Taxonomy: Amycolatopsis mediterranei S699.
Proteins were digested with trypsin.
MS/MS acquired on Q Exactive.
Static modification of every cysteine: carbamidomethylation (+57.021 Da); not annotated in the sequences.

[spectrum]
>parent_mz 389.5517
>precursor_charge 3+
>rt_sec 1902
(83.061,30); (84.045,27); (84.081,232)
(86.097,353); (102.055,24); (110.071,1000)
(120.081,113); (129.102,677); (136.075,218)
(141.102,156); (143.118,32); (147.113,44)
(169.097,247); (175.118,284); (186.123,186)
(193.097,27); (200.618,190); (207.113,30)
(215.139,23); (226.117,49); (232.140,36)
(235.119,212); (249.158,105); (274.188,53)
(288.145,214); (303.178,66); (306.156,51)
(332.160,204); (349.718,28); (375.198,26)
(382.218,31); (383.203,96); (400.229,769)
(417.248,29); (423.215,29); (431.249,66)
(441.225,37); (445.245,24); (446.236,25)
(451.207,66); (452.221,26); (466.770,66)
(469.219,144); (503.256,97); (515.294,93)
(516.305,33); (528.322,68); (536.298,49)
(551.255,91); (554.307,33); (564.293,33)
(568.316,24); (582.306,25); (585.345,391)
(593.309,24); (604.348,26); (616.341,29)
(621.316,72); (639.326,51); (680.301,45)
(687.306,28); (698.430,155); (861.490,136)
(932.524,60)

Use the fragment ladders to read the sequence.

With m/z 389.5517 and charge 3+, the precursor has a neutral mass of 1165.633 Da.

y ions in order from the C-terminus, measured from water plus a proton (19.018):
y1 175.118: +156.100 = R
y2 303.178: +128.060 = Q
y3 400.229: +97.051 = P
y4 528.322: +128.093 = K
y5 585.345: +57.023 = G
y6 698.430: +113.085 = L/I
y7 861.490: +163.060 = Y
y8 932.524: +71.034 = A
From the final y ion to the full peptide (MH+): 234.12 = a gap that could be A + Y, or F + S, or H + P

We read the b series from the N-terminus, starting from a proton (1.007):
b2 235.119: +234.112 = a gap that could be A + Y, or F + S, or H + P
b3 306.156: +71.037 = A
b4 469.219: +163.063 = Y
b5 582.306: +113.087 = L/I
b6 639.326: +57.020 = G

From these steps alone: [234.112 Da]AYLGKPQR. L stands for leucine or isoleucine, which have the same mass.

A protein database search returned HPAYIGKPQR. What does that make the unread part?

The gap of 234.112 is HP, calculated 234.112.
Whole peptide: calculated 1165.636 Da, measured 1165.633.

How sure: confident, 99%
Fragment ions: 84.045 is Imm-Q-NH3; 84.081 is Imm-K-NH3; 86.097 is Imm-L/I; 110.071 is Imm-H; 136.075 is Imm-Y; 141.102 is int(PA-CO); 169.097 is int(PA); 175.118 is y1; 186.123 is int(GK); 200.618 is y3++; 226.117 is int(PQ); 235.119 is b2; 288.145 is b3-H2O; 303.178 is y2; 306.156 is b3; 332.160 is int(PAY); 349.718 is y6++; 382.218 is y3-H2O; 383.203 is y3-NH3; 400.229 is y3; 431.249 is y7++; 441.225 is a4; 445.245 is int(PAYI); 451.207 is b4-H2O; 466.770 is y8++; 469.219 is b4; 515.294 is y9++; 528.322 is y4; 554.307 is a5; 564.293 is b5-H2O; 568.316 is y5-NH3; 582.306 is b5; 585.345 is y5; 621.316 is b6-H2O; 639.326 is b6; 698.430 is y6; 861.490 is y7; 932.524 is y8